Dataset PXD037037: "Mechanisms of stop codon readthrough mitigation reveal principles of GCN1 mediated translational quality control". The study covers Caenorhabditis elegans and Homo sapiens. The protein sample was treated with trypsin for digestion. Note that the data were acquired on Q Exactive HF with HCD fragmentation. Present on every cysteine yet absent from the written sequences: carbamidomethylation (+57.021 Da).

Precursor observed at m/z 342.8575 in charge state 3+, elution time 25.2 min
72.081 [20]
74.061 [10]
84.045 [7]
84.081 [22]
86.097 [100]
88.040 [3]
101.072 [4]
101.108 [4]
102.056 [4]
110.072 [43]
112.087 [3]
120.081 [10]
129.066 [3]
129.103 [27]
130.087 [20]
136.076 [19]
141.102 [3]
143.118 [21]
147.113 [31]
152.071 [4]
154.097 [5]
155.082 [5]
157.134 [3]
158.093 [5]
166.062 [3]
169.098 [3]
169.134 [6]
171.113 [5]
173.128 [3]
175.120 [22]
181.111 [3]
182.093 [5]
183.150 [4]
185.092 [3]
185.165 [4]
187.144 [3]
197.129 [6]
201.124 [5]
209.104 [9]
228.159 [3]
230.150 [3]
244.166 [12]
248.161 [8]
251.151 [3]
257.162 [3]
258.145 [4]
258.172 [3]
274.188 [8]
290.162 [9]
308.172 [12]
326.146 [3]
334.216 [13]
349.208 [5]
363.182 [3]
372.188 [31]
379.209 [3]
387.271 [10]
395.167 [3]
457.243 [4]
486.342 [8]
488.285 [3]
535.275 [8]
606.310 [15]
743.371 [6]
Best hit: LGIHAGETTK
Estimated confidence: very high
Modified residues: none
Error: +0.1 ppm
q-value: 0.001
Protein match: Probable NADH dehydrogenase [ubiquinone] flavoprotein 2, mitochondrial (nduv-2, Q20719)
Protein positions: 145-154
Organism: Caenorhabditis elegans
Precursor neutral mass: 1025.551 Da
Order taken from the database: G6-E7
Annotated peaks: y1 (147.113), y1^2 (74.061), y2 (248.161), y3 (349.208), y5 (535.275), y6 (606.310), y7 (743.371), y7^2 (372.188), y9^2 (457.243), b2 (171.113), y1-18 (129.103), y1-17 (130.087), y2-18 (230.150), y7-18^2 (363.182), a2 (143.118), internal AG-28 (101.072), internal AG (129.066), internal HA (209.104), internal IH (251.151), internal GIH (308.172), internal GIHA (379.209), internal HAGE (395.167), Imm-E-18 (84.045), Imm-K-17 (84.081), Imm-L/I (86.097), Imm-K (101.108), Imm-E (102.056), Imm-H (110.072)